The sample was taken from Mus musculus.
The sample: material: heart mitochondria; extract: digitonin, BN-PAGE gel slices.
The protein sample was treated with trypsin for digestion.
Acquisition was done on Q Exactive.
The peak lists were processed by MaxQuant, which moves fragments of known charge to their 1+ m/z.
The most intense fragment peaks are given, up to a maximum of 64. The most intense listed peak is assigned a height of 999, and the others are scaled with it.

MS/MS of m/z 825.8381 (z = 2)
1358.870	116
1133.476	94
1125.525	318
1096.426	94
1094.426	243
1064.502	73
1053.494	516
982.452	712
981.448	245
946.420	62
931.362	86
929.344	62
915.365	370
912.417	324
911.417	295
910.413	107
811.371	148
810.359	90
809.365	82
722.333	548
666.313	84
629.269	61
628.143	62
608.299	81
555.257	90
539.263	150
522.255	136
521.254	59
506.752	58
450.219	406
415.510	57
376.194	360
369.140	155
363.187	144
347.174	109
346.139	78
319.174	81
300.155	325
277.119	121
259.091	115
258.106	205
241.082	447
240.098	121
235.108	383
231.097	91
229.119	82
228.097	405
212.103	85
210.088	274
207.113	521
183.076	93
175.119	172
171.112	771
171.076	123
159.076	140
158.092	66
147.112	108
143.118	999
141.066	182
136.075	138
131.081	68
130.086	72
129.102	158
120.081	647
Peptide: AGDGNC[Carbamidomethyl]NM[Oxidation]EGRPGSGR - tentative, 60%
Observed mass: 1649.662 Da
Peak labels:
  158.09 y1-NH3
  175.12 y1
  319.17 y3
  376.19 y4